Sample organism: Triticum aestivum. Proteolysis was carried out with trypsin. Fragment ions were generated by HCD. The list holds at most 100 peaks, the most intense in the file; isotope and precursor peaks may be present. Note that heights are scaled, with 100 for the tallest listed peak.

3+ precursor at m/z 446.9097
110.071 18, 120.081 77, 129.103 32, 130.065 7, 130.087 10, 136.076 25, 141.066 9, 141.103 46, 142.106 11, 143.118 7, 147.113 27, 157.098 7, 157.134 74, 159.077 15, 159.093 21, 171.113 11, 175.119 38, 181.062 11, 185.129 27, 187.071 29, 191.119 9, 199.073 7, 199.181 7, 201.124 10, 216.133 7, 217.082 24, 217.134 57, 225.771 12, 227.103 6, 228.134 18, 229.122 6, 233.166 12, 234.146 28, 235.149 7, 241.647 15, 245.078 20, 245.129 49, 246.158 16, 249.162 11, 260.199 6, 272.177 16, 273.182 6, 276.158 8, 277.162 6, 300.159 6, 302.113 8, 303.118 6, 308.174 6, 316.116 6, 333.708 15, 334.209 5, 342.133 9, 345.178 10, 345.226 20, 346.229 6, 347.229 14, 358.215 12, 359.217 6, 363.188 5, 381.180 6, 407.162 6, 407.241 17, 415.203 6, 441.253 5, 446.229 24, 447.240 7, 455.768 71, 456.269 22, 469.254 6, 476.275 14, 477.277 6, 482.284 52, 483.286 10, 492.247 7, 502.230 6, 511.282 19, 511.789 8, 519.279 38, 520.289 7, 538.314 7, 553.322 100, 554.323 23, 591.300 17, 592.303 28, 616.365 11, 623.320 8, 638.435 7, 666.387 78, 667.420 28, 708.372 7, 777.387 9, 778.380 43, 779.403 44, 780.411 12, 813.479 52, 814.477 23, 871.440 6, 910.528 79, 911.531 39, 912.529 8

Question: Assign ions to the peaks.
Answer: 175.119 y1, 246.158 y2, 345.226 y3, 482.284 y4, 241.647 y4^2+, 553.322 y5, 333.708 y6^2+, 813.479 y7, 407.241 y7^2+, 910.528 y8, 455.768 y8^2+, 520.289 y9^2+, 185.129 b2, 300.159 b3, 511.282 y9-H2O^2+, 157.134 a2, 308.174 int. AHV, 316.116 int. ADE, 342.133 int. DEP, 358.215 int. PFL, 469.254 int. FLAH, 110.071 immonium H, 120.081 immonium F, 334.209 y6^2+ iso1, 346.229 y3 iso1, 359.217 int. PFL iso1, 456.269 y8^2+ iso1, 483.286 y4 iso1, 511.789 y9-H2O^2+ iso1, 554.323 y5 iso1, 814.477 y7 iso1, 911.531 y8 iso1, 912.529 y8 iso2

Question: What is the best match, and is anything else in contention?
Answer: IADEPFLAHVAR, 99%

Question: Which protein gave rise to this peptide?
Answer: mitogen-activated protein kinase kinase (LOC123167304, A0A3B6TFK2), residues 165 to 176 (other genes whose proteins hold it: 2).

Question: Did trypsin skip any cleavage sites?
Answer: Count: 0.

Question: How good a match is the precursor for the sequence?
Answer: That is an error of -1.4 ppm, since the calculated m/z is 446.9103.

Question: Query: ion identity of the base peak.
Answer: The ion y5 gives the peak at m/z 553.322; it corresponds to the last 5 residues (AHVAR), charge 1+.